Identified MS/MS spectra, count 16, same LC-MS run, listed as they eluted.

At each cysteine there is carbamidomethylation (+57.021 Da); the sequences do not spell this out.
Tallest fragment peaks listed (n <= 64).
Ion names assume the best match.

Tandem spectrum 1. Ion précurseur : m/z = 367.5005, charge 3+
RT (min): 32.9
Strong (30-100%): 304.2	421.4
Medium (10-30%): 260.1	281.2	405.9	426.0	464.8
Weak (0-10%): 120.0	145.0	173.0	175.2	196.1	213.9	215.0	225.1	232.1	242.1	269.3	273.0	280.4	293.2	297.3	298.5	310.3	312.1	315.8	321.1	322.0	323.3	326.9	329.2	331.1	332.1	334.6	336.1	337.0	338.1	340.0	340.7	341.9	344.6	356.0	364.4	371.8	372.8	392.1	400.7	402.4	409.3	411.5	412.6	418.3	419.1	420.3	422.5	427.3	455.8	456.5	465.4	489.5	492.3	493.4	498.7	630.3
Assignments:
| m/z | ion |
|---|---|
| 175.2 | y1 +R |
| 312.1 | y2 +H |
| 426.0 | y3 +N |
| 315.8 | y5 2+ +GF |
| 372.8 | y6 2+ +N |
| 421.4 | y7 2+ +P |
| 281.2 | y7 3+ |
| 464.8 | y8 2+ +S |
| 493.4 | y9 2+ +G |
| 173.0 | b2 +DG |
| 260.1 | b3 +S |
| 338.1 | b7 2+ |
| 455.8 | y8-H2O 2+ |
| 304.2 | y8-H2O 3+ |
| 242.1 | b3-H2O |
| 145.0 | a2 |
| 232.1 | a3 |
Leading candidate: DGSPNGFNHR (near certain)

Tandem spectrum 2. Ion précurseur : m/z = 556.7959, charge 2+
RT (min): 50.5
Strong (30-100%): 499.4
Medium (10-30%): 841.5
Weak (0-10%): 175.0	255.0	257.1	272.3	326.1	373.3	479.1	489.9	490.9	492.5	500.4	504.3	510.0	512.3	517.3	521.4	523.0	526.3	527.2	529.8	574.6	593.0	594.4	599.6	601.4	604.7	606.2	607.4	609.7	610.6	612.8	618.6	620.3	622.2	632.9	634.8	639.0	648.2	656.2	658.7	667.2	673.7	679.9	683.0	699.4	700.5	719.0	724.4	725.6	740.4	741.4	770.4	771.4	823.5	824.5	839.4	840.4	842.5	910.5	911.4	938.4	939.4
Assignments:
| m/z | ion |
|---|---|
| 175.0 | y1 +R |
| 373.3 | y3 +VV |
| 699.4 | y5 +YY |
| 770.4 | y6 +A |
| 841.5 | y7 +A |
| 499.4 | y8 2+ +R |
| 740.4 | b6 |
| 839.4 | b7 +V |
| 938.4 | b8 +V |
| 823.5 | y7-H2O |
| 255.0 | b2-NH3 |
| 910.5 | a8 |
| 700.5 | y5 M+1 |
| 741.4 | b6 M+1 |
| 771.4 | y6 M+1 |
| 840.4 | b7 M+1 |
| 842.5 | y7 M+1 |
| 939.4 | b8 M+1 |
Leading candidate: DRAAYYVVR (near certain)

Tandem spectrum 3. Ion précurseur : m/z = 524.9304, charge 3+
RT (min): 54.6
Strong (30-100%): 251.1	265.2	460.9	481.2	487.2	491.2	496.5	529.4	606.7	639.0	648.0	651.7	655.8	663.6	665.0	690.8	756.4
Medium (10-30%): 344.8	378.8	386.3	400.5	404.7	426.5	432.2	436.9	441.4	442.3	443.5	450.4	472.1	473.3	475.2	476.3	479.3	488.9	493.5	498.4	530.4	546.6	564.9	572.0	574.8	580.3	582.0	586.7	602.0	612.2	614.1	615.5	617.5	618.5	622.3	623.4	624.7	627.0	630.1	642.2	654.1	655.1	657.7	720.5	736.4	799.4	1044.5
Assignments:
| m/z | ion |
|---|---|
| 432.2 | y4 |
| 529.4 | y5 +P |
| 265.2 | y5 2+ |
| 487.2 | y10 2+ |
| 648.0 | y13 2+ +GQH |
| 799.4 | b7 |
| 400.5 | b7 2+ |
| 472.1 | b9 2+ +SG |
| 1044.5 | b10 +T |
| 251.1 | a2 |
| 530.4 | y5 M+1 |
Leading candidate: DYGQHVVSGTPGRVT (near certain)

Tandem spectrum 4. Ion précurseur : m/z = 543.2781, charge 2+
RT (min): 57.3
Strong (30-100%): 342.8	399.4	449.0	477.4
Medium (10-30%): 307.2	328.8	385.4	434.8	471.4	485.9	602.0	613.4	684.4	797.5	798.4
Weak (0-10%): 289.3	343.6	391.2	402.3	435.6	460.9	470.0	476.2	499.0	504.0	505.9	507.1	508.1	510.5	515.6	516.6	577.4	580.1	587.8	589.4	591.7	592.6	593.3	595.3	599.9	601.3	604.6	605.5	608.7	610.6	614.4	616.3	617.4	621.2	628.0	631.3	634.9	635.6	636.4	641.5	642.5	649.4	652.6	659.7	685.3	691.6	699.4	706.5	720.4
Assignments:
| m/z | ion |
|---|---|
| 289.3 | y3 +VGN |
| 402.3 | y4 +L |
| 610.6 | y6 +HA |
| 485.9 | y9 2+ +RGF |
| 476.2 | b4 |
| 613.4 | b5 +H |
| 684.4 | b6 +A |
| 342.8 | b6 2+ |
| 797.5 | b7 +L |
| 399.4 | b7 2+ |
| 449.0 | b8 2+ +V |
| 477.4 | b9 2+ +G |
| 593.3 | y6-NH3 |
| 595.3 | b5-H2O |
| 614.4 | b5 M+1 |
| 685.3 | b6 M+1 |
| 798.4 | b7 M+1 |
Leading candidate: DRGFHALVGN (near certain)

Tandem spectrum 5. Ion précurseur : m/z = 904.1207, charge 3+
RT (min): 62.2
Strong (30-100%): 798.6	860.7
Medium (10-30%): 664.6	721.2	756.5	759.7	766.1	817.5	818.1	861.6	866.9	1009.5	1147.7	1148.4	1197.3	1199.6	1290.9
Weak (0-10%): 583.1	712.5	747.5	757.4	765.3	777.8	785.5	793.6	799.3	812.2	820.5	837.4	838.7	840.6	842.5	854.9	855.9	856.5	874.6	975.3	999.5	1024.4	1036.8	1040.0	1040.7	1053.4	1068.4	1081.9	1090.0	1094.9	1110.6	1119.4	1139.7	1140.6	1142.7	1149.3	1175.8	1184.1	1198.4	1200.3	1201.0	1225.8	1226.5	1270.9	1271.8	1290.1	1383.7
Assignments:
| m/z | ion |
|---|---|
| 1142.7 | y10 |
| 1199.6 | y11 +G |
| 1383.7 | y13 +IA |
| 842.5 | y15 2+ +HY |
| 975.3 | y17 2+ +KH |
| 1119.4 | y19 2+ +CK |
| 1175.8 | y20 2+ +L |
| 664.6 | b11 2+ |
| 721.2 | b12 2+ +I |
| 756.5 | b13 2+ +A |
| 820.5 | b15 2+ +GA |
| 1040.0 | b18 2+ +RPW |
| 1147.7 | b20 2+ +TN |
| 1197.3 | b21 2+ +V |
| 798.6 | b21 3+ |
| 1225.8 | b22 2+ +G |
| 817.5 | b22 3+ |
| 860.7 | b23 3+ +E |
| 1009.5 | b9-H2O |
Leading candidate: DSASLCKKHHYIAGARPWTNVGEI (near certain)

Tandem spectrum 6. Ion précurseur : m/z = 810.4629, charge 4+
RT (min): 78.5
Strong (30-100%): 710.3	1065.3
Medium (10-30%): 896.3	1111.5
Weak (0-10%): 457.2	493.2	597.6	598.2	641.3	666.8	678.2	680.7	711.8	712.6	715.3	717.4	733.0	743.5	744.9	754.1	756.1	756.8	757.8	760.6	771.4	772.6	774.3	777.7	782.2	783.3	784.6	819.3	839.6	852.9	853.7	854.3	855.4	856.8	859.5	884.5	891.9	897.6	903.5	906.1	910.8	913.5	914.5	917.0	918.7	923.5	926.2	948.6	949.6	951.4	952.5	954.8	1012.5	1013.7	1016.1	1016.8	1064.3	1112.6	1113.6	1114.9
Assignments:
| m/z | ion |
|---|---|
| 854.3 | y15 2+ |
| 1016.1 | y18 2+ +PQV |
| 743.5 | y20 3+ +VP |
| 1012.5 | b10 |
| 1111.5 | b11 +V |
| 896.3 | b9-NH3 |
| 710.3 | y19 3+ or b7-H2O |
| 1112.6 | b11 M+1 |
Leading candidate: DVNKIASQGVVPPQVPVPSEKNQKVLRQIA (very likely)

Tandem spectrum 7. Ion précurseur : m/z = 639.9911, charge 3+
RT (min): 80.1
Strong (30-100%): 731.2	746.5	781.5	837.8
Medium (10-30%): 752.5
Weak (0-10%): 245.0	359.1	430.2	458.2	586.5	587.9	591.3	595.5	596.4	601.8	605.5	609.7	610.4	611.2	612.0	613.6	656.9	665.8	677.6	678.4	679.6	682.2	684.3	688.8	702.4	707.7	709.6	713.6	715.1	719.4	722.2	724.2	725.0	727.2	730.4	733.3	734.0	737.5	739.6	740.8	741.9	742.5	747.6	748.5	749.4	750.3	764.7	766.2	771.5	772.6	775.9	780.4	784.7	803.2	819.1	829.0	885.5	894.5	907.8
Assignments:
| m/z | ion |
|---|---|
| 731.2 | y11 2+ |
| 359.1 | b3 +DEN |
| 458.2 | b4 +V |
| 837.8 | y13 2+ or b13 2+ |
Leading candidate: DENVPQNIRRCYQLL (very likely)

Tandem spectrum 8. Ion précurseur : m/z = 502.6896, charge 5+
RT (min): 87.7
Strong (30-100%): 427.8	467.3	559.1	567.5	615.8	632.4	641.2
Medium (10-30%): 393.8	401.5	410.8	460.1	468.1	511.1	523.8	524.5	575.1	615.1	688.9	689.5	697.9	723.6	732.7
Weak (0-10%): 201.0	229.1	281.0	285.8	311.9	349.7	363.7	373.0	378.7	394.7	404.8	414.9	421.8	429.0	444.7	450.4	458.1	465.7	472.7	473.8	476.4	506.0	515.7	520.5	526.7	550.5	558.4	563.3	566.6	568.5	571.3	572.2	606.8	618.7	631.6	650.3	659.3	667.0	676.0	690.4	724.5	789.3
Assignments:
| m/z | ion |
|---|---|
| 393.8 | y7 2+ |
| 467.3 | y8 2+ +F |
| 567.5 | y10 2+ +SL |
| 641.2 | y11 2+ +F |
| 427.8 | y11 3+ |
| 229.1 | b2 +DL |
| 572.2 | b5 +SKK |
| 401.5 | b7 2+ +KT |
| 559.1 | b10 2+ +FPA |
| 615.8 | b11 2+ +L |
| 410.8 | b11 3+ |
| 723.6 | b13-H2O 2+ |
| 201.0 | a2 |
Leading candidate: DLSKKKTFPALFSLFSEGRLPK (near certain)

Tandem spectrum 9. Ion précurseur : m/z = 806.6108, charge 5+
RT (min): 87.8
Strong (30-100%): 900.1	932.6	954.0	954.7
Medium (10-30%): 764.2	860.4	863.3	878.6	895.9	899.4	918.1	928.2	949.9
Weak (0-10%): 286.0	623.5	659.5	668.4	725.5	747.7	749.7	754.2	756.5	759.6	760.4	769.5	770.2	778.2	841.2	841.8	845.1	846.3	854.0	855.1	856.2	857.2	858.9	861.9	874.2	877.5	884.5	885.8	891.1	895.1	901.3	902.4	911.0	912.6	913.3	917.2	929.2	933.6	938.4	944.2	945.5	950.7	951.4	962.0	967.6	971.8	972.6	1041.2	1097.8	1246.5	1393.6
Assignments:
| m/z | ion |
|---|---|
| 884.5 | y16 2+ |
| 928.2 | y17 2+ +S |
| 1097.8 | y20 2+ +NPK |
| 895.9 | y24 3+ |
| 286.0 | b3-H2O |
| 764.2 | y21-H2O 3+ or y21-NH3 3+ |
| 932.6 | y25-H2O 3+ or y25-NH3 3+ |
Leading candidate: DTSMSAYMSSRKTFEINPKSPIIAELKKKVEENGAE (very likely)

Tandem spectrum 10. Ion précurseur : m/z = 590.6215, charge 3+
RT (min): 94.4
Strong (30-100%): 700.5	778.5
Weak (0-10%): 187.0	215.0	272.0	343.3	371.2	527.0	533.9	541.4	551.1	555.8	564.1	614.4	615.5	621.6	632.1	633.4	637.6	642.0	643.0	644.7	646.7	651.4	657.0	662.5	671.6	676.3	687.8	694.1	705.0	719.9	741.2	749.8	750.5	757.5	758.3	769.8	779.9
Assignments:
| m/z | ion |
|---|---|
| 643.0 | y11 2+ |
| 700.5 | y12 2+ +D |
| 749.8 | y13 2+ +V |
| 778.5 | y14 2+ +G |
| 215.0 | b2 +DV |
| 187.0 | a2 |
Leading candidate: DVGVDGSLVEHYPHFV (very likely)

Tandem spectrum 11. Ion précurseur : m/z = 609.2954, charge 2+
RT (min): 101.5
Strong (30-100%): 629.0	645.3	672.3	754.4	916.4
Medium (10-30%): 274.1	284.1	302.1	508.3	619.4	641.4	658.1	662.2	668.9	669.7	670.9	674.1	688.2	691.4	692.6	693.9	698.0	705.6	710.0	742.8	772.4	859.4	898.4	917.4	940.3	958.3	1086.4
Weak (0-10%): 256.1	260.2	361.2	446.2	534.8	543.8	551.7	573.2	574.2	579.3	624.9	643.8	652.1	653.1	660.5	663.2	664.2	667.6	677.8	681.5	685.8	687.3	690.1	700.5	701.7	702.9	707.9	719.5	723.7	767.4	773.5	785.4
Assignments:
| m/z | ion |
|---|---|
| 260.2 | y2 +KL |
| 361.2 | y3 +T |
| 508.3 | y4 +F |
| 772.4 | y6 +YT |
| 859.4 | y7 +S |
| 916.4 | y8 +G |
| 551.7 | y9 2+ +W |
| 302.1 | b2 +DW |
| 446.2 | b4 +GS |
| 958.3 | b8 |
| 1086.4 | b9 +K |
| 754.4 | y6-H2O |
| 898.4 | y8-H2O |
| 284.1 | b2-H2O |
| 940.3 | b8-H2O |
| 274.1 | a2 |
| 773.5 | y6 M+1 |
| 917.4 | y8 M+1 |
Leading candidate: DWGSYTFTKL (near certain)

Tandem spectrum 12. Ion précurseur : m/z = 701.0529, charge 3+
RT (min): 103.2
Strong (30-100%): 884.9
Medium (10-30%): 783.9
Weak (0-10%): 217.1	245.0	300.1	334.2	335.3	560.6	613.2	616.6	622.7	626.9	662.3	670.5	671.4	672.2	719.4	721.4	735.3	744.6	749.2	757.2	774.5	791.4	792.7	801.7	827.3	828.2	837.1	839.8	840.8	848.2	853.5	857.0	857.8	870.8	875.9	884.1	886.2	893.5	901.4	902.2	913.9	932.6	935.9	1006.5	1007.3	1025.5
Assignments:
| m/z | ion |
|---|---|
| 334.2 | y3 +PFA |
| 837.1 | y15 2+ |
| 901.4 | y16 2+ +E |
| 884.9 | b16 2+ |
| 875.9 | b16-H2O 2+ or b16-NH3 2+ |
Leading candidate: DAIEAALRGKKVWESLPFA (near certain)

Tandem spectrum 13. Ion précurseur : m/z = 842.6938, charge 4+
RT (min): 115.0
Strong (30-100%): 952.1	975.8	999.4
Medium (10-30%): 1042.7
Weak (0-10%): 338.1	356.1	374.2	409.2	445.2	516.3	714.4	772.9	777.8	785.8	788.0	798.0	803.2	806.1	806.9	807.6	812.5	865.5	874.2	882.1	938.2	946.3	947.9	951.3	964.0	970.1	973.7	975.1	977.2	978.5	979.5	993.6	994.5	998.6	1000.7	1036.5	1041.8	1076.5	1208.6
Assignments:
| m/z | ion |
|---|---|
| 978.5 | y8 |
| 975.1 | y25 3+ |
| 445.2 | b4 |
| 1042.7 | y17-H2O 2+ |
| 979.5 | y8 M+1 |
Leading candidate: [Acetyl]-TTEAAPNLLVLTRHGESEWNKLNLFTGWK (very likely)

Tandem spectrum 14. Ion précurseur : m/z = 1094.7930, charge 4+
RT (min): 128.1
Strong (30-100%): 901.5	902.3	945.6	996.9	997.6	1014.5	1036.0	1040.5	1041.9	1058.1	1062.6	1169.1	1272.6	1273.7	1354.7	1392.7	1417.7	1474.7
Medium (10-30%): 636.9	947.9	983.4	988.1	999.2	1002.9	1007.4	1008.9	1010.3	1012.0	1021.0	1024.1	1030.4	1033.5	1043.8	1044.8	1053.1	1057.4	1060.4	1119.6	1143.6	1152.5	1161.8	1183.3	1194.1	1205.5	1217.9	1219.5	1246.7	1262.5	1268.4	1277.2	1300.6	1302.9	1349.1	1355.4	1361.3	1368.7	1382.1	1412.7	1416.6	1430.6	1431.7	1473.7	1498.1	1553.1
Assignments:
| m/z | ion |
|---|---|
| 1060.4 | y10 |
| 1272.6 | y12 +PD |
| 636.9 | y12 2+ |
| 1430.6 | y14 +GT |
| 1021.0 | y19 2+ |
| 1010.3 | b8 |
| 996.9 | b18 2+ |
| 1417.7 | b25 2+ |
| 1473.7 | b26 2+ +I |
| 1553.1 | b28 2+ +GT |
| 1354.7 | b37 3+ |
| 1412.7 | y14-H2O |
| 1273.7 | y12 M+1 |
| 1431.7 | y14 M+1 |
Leading candidate: DRFVSELYKGLTTNPGDVPM[Oxidation]VPTWIIGTPDGNEHGSYLAL (very likely)

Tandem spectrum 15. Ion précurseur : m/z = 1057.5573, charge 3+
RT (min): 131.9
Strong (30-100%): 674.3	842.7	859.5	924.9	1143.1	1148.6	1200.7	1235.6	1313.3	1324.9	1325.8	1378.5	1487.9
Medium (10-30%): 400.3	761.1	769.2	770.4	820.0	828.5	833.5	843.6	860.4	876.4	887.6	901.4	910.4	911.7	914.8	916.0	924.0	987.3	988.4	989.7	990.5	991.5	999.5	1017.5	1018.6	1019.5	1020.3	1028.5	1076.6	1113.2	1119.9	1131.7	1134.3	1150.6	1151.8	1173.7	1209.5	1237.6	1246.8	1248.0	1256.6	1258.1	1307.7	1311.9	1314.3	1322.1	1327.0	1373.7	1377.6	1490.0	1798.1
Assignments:
| m/z | ion |
|---|---|
| 887.6 | y8 |
| 1324.9 | y12 |
| 1487.9 | y13 +Y |
| 1798.1 | y15 +FY |
| 990.5 | y25 3+ |
| 1019.5 | y26 3+ +S |
| 674.3 | b5 |
| 859.5 | b7 +GQ |
| 1373.7 | b12 |
| 761.1 | b13 2+ +F |
| 842.7 | b14 2+ +Y |
| 924.0 | b15 2+ +Y |
| 1313.3 | b22 2+ |
| 1377.6 | b23 2+ +K |
| 400.3 | y4-H2O |
| 1307.7 | y12-NH3 |
| 833.5 | b14-H2O 2+ or y22 3+ |
| 1256.6 | b21 2+ or b11-H2O |
| 860.4 | b7 M+1 |
| 1325.8 | y12 M+1 |
Leading candidate: DSEWRGQKSSLVFYYPNLLDLLKQLSA (very likely)

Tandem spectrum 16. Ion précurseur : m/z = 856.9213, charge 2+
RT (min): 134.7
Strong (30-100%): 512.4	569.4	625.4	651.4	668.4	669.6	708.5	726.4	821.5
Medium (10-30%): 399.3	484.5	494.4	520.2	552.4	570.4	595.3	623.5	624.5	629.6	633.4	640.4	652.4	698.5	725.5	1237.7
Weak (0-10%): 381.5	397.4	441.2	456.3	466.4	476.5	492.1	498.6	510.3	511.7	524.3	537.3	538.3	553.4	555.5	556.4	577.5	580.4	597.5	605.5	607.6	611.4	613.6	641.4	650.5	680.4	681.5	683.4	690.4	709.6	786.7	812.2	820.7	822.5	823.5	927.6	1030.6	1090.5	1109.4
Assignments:
| m/z | ion |
|---|---|
| 476.5 | y4 |
| 623.5 | y5 +F |
| 1030.6 | y8 +MIY |
| 399.3 | b4 |
| 683.4 | b7 +NGI |
| 927.6 | b9 +MI |
| 1090.5 | b10 +Y |
| 1237.7 | b11 +F |
| 605.5 | y5-H2O |
| 552.4 | b6-H2O |
| 624.5 | y5 M+1 |
Leading candidate: DPSVNGIMIYFPVFN (very likely)

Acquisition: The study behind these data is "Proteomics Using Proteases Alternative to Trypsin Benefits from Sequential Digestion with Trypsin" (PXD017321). The sample analysed here came from Schizosaccharomyces pombe OY26. Experimental condition: strain: oy26; material: whole cell lysate; extract: in-gel digest with AspN. The protease here was Asp-N. Fragment spectra were generated by CID and measured on LTQ Orbitrap Elite. Fragment m/z values are accurate only to about 0.5.